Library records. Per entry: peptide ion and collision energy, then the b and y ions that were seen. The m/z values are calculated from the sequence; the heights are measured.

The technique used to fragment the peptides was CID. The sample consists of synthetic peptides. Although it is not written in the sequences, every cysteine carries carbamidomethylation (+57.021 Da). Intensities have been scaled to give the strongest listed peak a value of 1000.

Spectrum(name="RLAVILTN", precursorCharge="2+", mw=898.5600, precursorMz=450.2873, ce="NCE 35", Mz=[133.06,234.11,333.74,341.23,347.19,384.26,440.30,460.28,553.38,559.34,666.47,767.51], relInt=[189,567,56,22,600,344,400,178,822,22,811,1000], ann=["y1","y2","b6²⁺","b3","y3","b7²⁺","b4","y4","b5","y5","b6","b7"])

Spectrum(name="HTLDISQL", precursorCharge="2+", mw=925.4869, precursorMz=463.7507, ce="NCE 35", Mz=[132.10,234.12,239.11,260.16,290.66,334.17,347.19,352.20,398.20,467.22,575.30,580.31,667.34,795.40], relInt=[37,49,12,173,49,321,296,12,370,49,12,988,383,1000], ann=["y1","b4²⁺","b2","y2","b5²⁺","b6²⁺","y3","b3","b7²⁺","b4","y5","b5","b6","b7"])

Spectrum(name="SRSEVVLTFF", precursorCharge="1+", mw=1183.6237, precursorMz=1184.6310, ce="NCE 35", Mz=[414.20,460.22,559.28,658.35,725.42,771.44,854.47,872.48,1019.55,1097.60], relInt=[20,294,177,255,39,294,255,353,1000,78], ann=["y3","b4","b5","b6","y6","b7","y7","b8","b9","y9"])

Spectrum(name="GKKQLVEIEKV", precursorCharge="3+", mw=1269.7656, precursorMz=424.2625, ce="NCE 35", Mz=[186.12,221.64,244.66,246.18,278.18,309.18,314.22,327.72,358.71,375.22,392.24,415.26,442.28,448.78,479.28,488.31,513.30,543.33,555.36,577.35,607.38,617.35,654.43,716.42,783.47,896.56,1025.60], relInt=[109,109,73,182,73,36,345,582,182,273,364,945,127,255,36,509,200,563,218,691,73,1000,164,200,55,36,73], ann=["b2","b4²⁺","y4²⁺","y2","b5²⁺","y5²⁺","b3","b6²⁺","y6²⁺","y3","b7²⁺","y7²⁺","b4","b8²⁺","y8²⁺","y4","b9²⁺","y9²⁺","b5","b10²⁺","y10²⁺","y5","b6","y6","b7","b8","b9"])

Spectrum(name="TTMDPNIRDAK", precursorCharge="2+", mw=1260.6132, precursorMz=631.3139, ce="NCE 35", Mz=[203.10,218.15,407.23,449.17,464.75,489.28,530.27,558.26,580.79,602.36,716.40,773.35,813.46,928.48,929.45,1044.48,1059.53,1115.52], relInt=[60,100,210,290,30,40,160,20,30,20,40,20,1000,90,60,360,70,70], ann=["b2","y2","y7²⁺","b4","y8²⁺","y4","y9²⁺","b10²⁺","y10²⁺","y5","y6","b7","y7","y8","b8","b9","y9","b10"])

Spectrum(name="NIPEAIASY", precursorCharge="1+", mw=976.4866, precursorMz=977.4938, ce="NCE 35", Mz=[454.23,524.27,525.27,638.35,709.39,750.37,796.42,863.45], relInt=[30,20,80,310,380,1000,380,20], ann=["b4","y5","b5","b6","b7","y7","b8","y8"])

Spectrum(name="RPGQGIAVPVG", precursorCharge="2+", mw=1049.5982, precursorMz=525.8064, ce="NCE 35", Mz=[254.16,272.16,371.23,390.23,439.24,488.29,609.35,680.38,779.45], relInt=[10,480,30,40,180,370,20,40,1000], ann=["b2","y3","y4","b8²⁺","b4","b10²⁺","b6","b7","b8"])

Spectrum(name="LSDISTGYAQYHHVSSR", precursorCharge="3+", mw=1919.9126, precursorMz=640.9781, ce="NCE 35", Mz=[201.12,316.15,361.69,429.23,443.22,448.25,507.25,516.27,542.77,585.31,617.31,624.30,652.81,703.33,722.37,746.85,803.39,860.91,885.43,904.42], relInt=[30,110,10,70,10,20,20,30,80,20,40,80,220,320,20,1000,220,540,10,190], ann=["b2","b3","y6²⁺","b4","y7²⁺","y4","y8²⁺","b5","y9²⁺","y5","b6","y10²⁺","y11²⁺","y12²⁺","y6","y13²⁺","y14²⁺","y15²⁺","y7","y16²⁺"])

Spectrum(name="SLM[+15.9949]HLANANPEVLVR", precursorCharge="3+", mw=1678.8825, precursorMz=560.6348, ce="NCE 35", Mz=[175.12,201.12,243.11,274.19,335.17,348.16,356.72,387.27,392.19,413.74,427.71,449.26,485.22,486.34,506.28,533.26,541.80,597.78,598.30,615.38,647.32,666.87,669.34,703.86,712.44,740.39,753.39,783.38,796.93,826.48,854.42,968.46], relInt=[30,20,10,40,30,150,1000,100,20,120,190,40,490,210,40,130,170,110,80,90,70,30,60,30,960,70,70,80,10,80,90,260], ann=["y1","b2","b4²⁺","y2","b6²⁺","b3","y6²⁺","y3","b7²⁺","y7²⁺","b8²⁺","y8²⁺","b4","y4","y9²⁺","b10²⁺","y10²⁺","b11²⁺","b5","y5","b12²⁺","y12²⁺","b6","b13²⁺","y6","y13²⁺","b14²⁺","b7","y14²⁺","y7","b8","b9"])

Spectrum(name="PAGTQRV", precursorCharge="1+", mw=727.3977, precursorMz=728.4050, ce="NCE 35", Mz=[226.12,274.19,327.17,402.25,455.22,503.29,560.32,611.33,631.35], relInt=[20,30,50,70,150,30,130,1000,90], ann=["b3","y2","b4","y3","b5","y4","y5","b6","y6"])

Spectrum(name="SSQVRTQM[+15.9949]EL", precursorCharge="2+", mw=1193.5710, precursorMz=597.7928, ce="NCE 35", Mz=[261.14,303.13,394.21,397.20,402.20,408.18,446.73,467.72,510.76,532.25,536.24,554.28,558.30,637.29,659.35,787.41,793.39,892.46,934.44,1020.51,1063.48], relInt=[30,70,20,30,80,120,10,130,200,1000,80,150,310,190,90,230,350,110,280,30,20], ann=["y2","b3","b7²⁺","y6²⁺","b4","y3","y7²⁺","b8²⁺","y8²⁺","b9²⁺","y4","y9²⁺","b5","y5","b6","b7","y6","y7","b8","y8","b9"])